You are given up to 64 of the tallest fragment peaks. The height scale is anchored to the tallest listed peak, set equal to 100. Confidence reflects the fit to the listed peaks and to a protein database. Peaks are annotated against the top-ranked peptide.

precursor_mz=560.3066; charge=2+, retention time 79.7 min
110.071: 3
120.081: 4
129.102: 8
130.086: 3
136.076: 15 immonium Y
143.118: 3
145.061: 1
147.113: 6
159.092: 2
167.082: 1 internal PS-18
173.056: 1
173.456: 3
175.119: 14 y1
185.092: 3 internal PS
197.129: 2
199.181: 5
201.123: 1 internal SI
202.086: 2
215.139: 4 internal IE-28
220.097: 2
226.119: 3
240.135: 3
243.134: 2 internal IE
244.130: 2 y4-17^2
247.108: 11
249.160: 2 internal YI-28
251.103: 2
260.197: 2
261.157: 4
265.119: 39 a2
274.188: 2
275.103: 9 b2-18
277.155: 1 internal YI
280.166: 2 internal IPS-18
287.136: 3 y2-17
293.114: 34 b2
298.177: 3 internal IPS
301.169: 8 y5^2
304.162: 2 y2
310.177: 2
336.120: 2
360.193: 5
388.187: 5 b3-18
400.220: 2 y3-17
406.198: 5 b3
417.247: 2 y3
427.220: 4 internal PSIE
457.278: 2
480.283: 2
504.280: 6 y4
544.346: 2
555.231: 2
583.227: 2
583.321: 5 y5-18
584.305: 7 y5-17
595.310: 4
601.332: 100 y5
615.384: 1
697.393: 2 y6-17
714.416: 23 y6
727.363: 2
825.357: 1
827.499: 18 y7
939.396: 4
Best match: EYIIPSIER - high
Modified residues: none
Theoretical neutral mass: 1118.5972 Da
Error: +1.3 ppm
Cleavages seen: 7 of 8
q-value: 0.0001
Taxon: Fusobacterium nucleatum
Neutral mass: 1118.599 Da
Residues whose order the peaks leave open: E1-Y2

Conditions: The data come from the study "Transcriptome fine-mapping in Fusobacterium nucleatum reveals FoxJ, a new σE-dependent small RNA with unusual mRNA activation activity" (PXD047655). The sample analysed here came from Fusobacterium nucleatum subsp. nucleatum ATCC 23726. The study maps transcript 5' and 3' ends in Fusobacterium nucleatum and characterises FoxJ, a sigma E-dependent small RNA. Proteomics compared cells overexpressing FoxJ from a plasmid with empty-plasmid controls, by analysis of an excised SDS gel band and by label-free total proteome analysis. Experimental condition: strain: ATCC 23726; material: cells; genome: NZ_CP028109.1. Protein cleavage by trypsin. Measured on Orbitrap Fusion (HCD).